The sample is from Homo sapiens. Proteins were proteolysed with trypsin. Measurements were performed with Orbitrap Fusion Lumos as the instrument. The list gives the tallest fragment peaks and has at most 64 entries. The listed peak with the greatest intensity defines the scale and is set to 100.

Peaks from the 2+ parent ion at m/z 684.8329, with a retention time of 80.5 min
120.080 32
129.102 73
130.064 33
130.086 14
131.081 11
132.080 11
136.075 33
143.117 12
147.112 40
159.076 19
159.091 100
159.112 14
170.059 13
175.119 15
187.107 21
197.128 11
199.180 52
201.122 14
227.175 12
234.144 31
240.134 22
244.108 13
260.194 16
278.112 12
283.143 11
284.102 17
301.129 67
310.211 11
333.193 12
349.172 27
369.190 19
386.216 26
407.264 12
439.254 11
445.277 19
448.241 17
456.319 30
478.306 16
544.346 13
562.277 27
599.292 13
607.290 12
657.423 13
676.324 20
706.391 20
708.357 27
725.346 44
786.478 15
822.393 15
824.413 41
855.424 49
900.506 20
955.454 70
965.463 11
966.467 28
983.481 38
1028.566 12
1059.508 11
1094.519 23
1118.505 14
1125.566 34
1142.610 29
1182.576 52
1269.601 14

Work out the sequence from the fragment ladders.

At charge 2+, a precursor m/z of 684.8329 gives a neutral mass of 1367.651 Da.

In the y series, reading runs from the C-terminus and begins at water plus a proton (19.018):
y1 147.112: +128.094 = K
y2 234.144: +87.032 = S
y3 349.172: +115.028 = D
y4 448.241: +99.069 = V
y5 562.277: +114.036 = N
y6 725.346: +163.069 = Y
y7 824.413: +99.067 = V
y8 955.454: +131.041 = M
y10 1125.566: +170.112 = maybe A + V, or G + L/I; order not shown
y11 1182.576: +57.010 = G
The gap from the last y ion to the whole peptide (MH+) is 186.08, which corresponds to W

b series, read from the N-terminus, beginning at a proton (1.007):
b2 244.108: +243.101 = maybe D + Q, or E + N, or G + W; order not shown
b3 301.129: +57.021 = G

Across the two ladders, b 301.129 to the complement of y 955.454: 113.08 = L/I

The peptide that matches is WGGIMVYNVDSK, with a calculated mass of 1367.654 Da. Telling L from I takes more than these masses.

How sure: very strong, 99%
Peak identities: immonium W = 159.091, y1-H2O = 129.102, y8 = 955.454, b3 = 301.129, y11 = 1182.576, y6 = 725.346, y7 = 824.413, y1 = 147.112, y10 = 1125.566, immonium Y = 136.075, y2 = 234.144, y5 = 562.277, y3 = 349.172, precursor-NH3 2+ = 676.324, y4 = 448.241, y1-NH3 = 130.086, b10-NH3 = 1118.505, b2 = 244.108, YN internal = 278.112
Looks chimeric with: VSAQQFDDAFLK [z=2] - b2 = 187.107, y3 = 407.264, y4 = 478.306, y6 = 708.357, y7 = 855.424, y8 = 983.481